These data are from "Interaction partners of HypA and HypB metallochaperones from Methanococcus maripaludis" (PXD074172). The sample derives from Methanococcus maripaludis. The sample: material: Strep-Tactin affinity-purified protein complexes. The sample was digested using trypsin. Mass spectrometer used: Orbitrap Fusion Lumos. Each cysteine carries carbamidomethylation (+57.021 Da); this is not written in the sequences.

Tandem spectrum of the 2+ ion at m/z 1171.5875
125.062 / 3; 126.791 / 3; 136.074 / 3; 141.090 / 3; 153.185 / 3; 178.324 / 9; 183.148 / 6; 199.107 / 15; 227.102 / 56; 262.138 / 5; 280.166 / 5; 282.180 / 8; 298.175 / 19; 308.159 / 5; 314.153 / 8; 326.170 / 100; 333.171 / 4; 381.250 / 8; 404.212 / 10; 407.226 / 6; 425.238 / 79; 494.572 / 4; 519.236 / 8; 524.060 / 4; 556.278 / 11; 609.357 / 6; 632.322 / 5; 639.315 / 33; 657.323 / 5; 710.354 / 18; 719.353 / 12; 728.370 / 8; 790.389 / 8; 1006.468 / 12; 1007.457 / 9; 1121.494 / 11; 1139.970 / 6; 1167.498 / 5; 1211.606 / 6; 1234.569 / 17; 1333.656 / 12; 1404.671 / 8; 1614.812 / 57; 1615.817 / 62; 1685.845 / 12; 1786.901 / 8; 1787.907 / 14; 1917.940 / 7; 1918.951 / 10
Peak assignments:
mz,ion
199.11,a2
227.10,b2
262.14,y2
282.18,internal API
298.18,a3
308.16,b3-18
326.17,b3
333.17,y3
381.25,internal PIAV
404.21,y4
407.23,b4-18
425.24,b4
519.24,y5
556.28,b5
609.36,internal PIAVLD
632.32,y6
639.32,b6-18
657.32,b6
710.35,b7-18
719.35,y7
728.37,b7
790.39,y8
1006.47,y10
1121.49,y11
1234.57,y12
1333.66,y13
1404.67,y14
1614.81,y16
1615.82,y16+i
1685.85,y17
1786.90,y18
1787.91,y18+i
1917.94,y19
1918.95,y19+i
First choice: [+26.0157]-EAVVMTAPIAVLDSEASLDAADK
Match probability: 90%
PTMs: an acetaldehyde adduct on the N-terminus
Calculated mass: 2341.1723 Da
Mass error: -5.1 ppm
Matched intensity: 90%
Bond coverage: 18 of 22
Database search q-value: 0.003
Observed mass: 2341.160 Da